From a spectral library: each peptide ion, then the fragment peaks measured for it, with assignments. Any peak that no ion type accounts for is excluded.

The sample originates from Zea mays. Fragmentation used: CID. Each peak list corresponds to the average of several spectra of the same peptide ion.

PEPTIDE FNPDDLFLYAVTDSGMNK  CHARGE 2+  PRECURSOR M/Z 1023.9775
<peaks>
262.114=14 <b(2)>
328.108=18 <internal PDD>
536.242=16 <y(5)>
588.255=22 <internal PDDLF>
589.214=15 <b(5)>
651.268=17 <y(6)>
674.302=10 <a(6)>
684.288=7 <b(6)-H2O>
685.275=19 <b(6)-NH3>
701.340=17 <internal PDDLFL>
702.299=48 <b(6)>
752.313=46 <y(7)>
832.339=13 <b(7)-NH3>
849.366=36 <b(7)>
851.379=44 <y(8)>
893.409=100 <y(16)(2+)>
922.417=56 <y(9)>
962.448=31 <b(8)>
1015.458=12 <parent-NH3(2+)>
1085.478=52 <y(10)>
1125.514=17 <b(9)>
1198.561=28 <y(11)>
1345.625=12 <y(12)>
</peaks>
Confidence: secure, 99%

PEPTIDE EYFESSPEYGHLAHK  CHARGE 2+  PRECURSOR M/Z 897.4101
<peaks>
265.113=31 <a(2)>
293.109=20 <b(2)>
355.201=18 <y(3)>
422.164=20 <b(3)-H2O>
440.174=25 <b(3)>
551.205=17 <b(4)-H2O>
569.215=29 <b(4)>
638.234=16 <b(5)-H2O>
656.249=23 <b(5)>
662.365=27 <y(6)>
677.810=23 <y(12)(2+)>
743.279=28 <b(6)>
751.345=49 <y(13)(2+)>
824.342=19 <b(14)(2+)>
824.849=22 <b(14)(2+) isotope>
825.424=23 <y(7)>
888.392=96 <parent-H2O(2+)>
1051.518=100 <y(9)>
1138.549=33 <y(10)>
1225.579=28 <y(11)>
1226.581=29 <y(11) isotope>
</peaks>
Confidence: secure, 99%

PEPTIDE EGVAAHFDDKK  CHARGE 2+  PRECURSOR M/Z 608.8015
<peaks>
257.194=5 <y(2)-H2O>
275.201=18 <y(2)>
286.137=9 <b(3)>
329.178=5 <a(4)>
357.164=10 <b(4)>
390.237=17 <y(3)>
400.216=8 <a(5)>
410.200=7 <b(5)-H2O>
428.210=10 <b(5)>
515.754=6 <y(9)(2+)>
537.272=15 <a(6)>
565.263=9 <b(6)>
599.786=100 <parent-H2O(2+)>
652.318=28 <y(5)>
712.334=7 <b(7)>
771.367=15 <y(6)-H2O>
789.380=45 <y(6)>
809.356=9 <b(8)-H2O>
827.351=25 <b(8)>
860.415=57 <y(7)>
924.373=8 <b(9)-H2O>
931.453=29 <y(8)>
932.461=31 <y(8) isotope>
942.383=46 <b(9)>
1070.476=10 <b(10)>
</peaks>
Confidence: secure, 99%

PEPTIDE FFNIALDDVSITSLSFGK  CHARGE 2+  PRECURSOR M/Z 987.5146
<peaks>
267.146=12 <a(2)>
295.138=17 <b(2)>
299.165=15 <internal NIA>
409.180=100 <b(3)>
438.228=38 <y(4)>
446.232=19 <internal FNIA>
494.267=48 <a(4)>
522.263=66 <b(4)>
551.311=16 <y(5)>
565.305=24 <a(5)>
576.270=20 <b(5)-NH3>
593.299=85 <b(5)>
638.342=27 <y(6)>
678.386=19 <a(6)>
689.355=24 <b(6)-NH3>
706.382=56 <b(6)>
739.388=59 <y(7)>
821.410=24 <b(7)>
840.431=14 <y(16)(2+)>
852.470=27 <y(8)>
936.433=18 <b(8)>
939.503=78 <y(9)>
978.498=13 <parent-H2O(2+)>
978.993=23 <parent-NH3(2+)>
1035.500=24 <b(9)>
1038.569=19 <y(10)>
1153.594=21 <y(11)>
1268.621=39 <y(12)>
1269.620=44 <y(12) isotope>
1381.704=28 <y(13)>
1452.738=22 <y(14)>
1453.744=24 <y(14) isotope>
</peaks>
Confidence: secure, 99%